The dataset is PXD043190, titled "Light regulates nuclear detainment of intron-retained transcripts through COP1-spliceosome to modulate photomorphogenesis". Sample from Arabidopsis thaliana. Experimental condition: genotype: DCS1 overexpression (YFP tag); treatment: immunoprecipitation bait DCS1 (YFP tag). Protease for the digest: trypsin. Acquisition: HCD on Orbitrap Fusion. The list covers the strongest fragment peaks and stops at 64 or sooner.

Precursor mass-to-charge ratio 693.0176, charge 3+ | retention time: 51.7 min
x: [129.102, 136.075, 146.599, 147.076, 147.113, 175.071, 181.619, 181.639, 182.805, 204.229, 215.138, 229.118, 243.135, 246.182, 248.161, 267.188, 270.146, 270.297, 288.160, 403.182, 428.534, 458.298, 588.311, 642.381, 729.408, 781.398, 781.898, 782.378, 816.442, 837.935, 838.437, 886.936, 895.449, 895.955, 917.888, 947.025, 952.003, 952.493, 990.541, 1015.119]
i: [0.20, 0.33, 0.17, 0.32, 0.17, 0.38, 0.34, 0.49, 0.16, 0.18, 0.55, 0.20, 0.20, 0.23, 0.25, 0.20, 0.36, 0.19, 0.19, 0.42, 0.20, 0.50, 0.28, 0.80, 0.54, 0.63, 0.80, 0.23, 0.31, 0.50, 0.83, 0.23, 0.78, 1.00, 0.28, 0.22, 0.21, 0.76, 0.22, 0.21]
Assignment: SSLDLGRPSSSSSSSPSPLTK (confidence 99%)
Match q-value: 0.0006
Measured neutral mass: 2076.031 Da
Residues whose order the peaks leave open: G6-S13, P16-S17, P18-L19
Interpreted peaks: y1-H2O (129.102) | a2 (147.076) | y1 (147.113) | b2 (175.071) | LT internal (215.138) | LD internal (229.118) | y2 (248.161) | b3-H2O (270.146) | b3 (288.160) | b4 (403.182) | y4 (458.298) | y6 (642.381) | y7 (729.408) | y16²⁺ (781.398) | y16²⁺ M+1 (781.898) | y8 (816.442) | y17²⁺ (837.935) | y17²⁺ M+1 (838.437) | y18-NH3²⁺ (886.936) | y18²⁺ (895.449) | y18²⁺ M+1 (895.955) | y19²⁺ (952.003)